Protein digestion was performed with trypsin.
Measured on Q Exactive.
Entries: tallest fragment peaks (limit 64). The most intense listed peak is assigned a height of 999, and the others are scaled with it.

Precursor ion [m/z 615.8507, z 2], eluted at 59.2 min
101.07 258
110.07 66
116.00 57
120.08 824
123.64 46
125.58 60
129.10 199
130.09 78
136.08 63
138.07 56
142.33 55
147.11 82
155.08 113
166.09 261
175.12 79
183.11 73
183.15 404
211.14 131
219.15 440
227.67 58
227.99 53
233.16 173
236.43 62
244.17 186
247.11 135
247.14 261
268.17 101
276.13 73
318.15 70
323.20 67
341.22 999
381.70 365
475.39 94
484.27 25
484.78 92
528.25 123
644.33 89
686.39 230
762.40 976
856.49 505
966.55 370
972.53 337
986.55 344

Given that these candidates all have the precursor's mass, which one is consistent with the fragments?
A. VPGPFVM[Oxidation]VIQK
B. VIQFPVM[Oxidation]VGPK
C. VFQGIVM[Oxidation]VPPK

Selected: C, VFQGIVM[Oxidation]VPPK. Per candidate, the matched b and y ions number 1 for A, 3 for B and 5 for C.

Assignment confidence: 99%
Interpreted peaks: 101.07 = Imm-Q; 120.08 = Imm-F; 129.10 = y1-H2O; 130.09 = y1-NH3; 147.11 = y1; 219.15 = a2; 244.17 = y2; 247.14 = b2; 323.20 = y3-H2O; 341.22 = y3; 686.39 = y6